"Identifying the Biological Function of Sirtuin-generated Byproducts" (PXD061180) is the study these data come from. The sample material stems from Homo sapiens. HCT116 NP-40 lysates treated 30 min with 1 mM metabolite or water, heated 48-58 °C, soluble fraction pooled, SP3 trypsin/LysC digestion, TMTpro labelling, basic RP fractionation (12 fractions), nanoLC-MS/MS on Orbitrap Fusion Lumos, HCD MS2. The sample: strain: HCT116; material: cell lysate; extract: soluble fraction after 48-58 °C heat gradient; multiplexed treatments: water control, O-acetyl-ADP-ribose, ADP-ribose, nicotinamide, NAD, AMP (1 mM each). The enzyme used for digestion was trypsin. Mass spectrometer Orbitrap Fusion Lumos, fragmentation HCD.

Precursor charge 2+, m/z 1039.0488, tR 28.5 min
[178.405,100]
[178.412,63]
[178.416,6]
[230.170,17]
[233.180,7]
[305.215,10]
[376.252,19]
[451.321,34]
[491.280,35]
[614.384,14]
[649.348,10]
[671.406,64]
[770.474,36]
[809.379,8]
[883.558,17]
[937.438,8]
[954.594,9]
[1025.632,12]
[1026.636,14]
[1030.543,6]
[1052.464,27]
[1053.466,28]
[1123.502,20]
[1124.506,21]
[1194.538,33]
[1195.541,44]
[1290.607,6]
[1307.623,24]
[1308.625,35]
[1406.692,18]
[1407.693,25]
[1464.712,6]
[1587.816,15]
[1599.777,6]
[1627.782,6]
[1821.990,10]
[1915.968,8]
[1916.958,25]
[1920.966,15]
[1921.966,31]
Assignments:
| m/z | ion |
|---|---|
| 305.215 | intact tag |
| 376.252 | b1 |
| 451.321 | y1 |
| 491.280 | b2 |
| 614.384 | y2 |
| 649.348 | b4 |
| 671.406 | y3 |
| 770.474 | y4 |
| 809.379 | b5 |
| 883.558 | y5 |
| 937.438 | b6 |
| 954.594 | y6 |
| 1025.632 | y7 |
| 1026.636 | y7 13C |
| 1030.543 | prec-NH3^2 |
| 1052.464 | b7 |
| 1053.466 | b7 13C |
| 1123.502 | b8 |
| 1124.506 | b8 13C |
| 1194.538 | b9 |
| 1195.541 | b9 13C |
| 1290.607 | b10-NH3 |
| 1307.623 | b10 |
| 1308.625 | b10 13C |
| 1406.692 | b11 |
| 1407.693 | b11 13C |
Possible sequences: {"[TMTpro]-ADGTC[Carbamidomethyl]QDAAIVGYK[TMTpro]": "99%"}
Elemental formula: C77[13C]14H147N19[15N]4O29S
Calculated mass: 2076.0807 Da
Precursor mass error: +1.1 ppm
Bonds covered: 12 of 13
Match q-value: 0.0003
From protein: Profilin-1 (PFN1, P07737)
Measured neutral mass: 2076.083 Da
Peptide ends: one end was not made by the enzyme